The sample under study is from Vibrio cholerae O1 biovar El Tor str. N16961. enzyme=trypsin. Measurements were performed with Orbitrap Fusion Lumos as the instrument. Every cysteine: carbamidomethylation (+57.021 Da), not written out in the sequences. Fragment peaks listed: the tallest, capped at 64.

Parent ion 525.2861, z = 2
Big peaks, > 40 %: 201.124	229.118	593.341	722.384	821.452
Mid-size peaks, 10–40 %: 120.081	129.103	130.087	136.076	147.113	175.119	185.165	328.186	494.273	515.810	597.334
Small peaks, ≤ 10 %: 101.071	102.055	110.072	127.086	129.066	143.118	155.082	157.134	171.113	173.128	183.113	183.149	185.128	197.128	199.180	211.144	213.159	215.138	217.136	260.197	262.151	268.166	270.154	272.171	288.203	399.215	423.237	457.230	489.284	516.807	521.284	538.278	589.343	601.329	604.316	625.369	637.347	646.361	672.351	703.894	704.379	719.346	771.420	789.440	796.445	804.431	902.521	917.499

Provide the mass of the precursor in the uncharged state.
1048.558 Da; that is (m/z − 1.00728) times 2.

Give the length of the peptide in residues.
It contains 9 residues.

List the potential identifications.
DIVEVATFR (99%)

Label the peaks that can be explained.
175.119,y1 +R
423.237,y3 +TF
494.273,y4 +A
593.341,y5 +V
722.384,y6 +E
821.452,y7 +V
229.118,b2 +DI
328.186,b3 +V
457.230,b4 +E
704.379,y6-H2O
804.431,y7-NH3
201.124,a2
143.118,internal VA-CO
171.113,internal VA
185.165,internal IV-CO
213.159,internal IV
102.055,imm E
120.081,imm F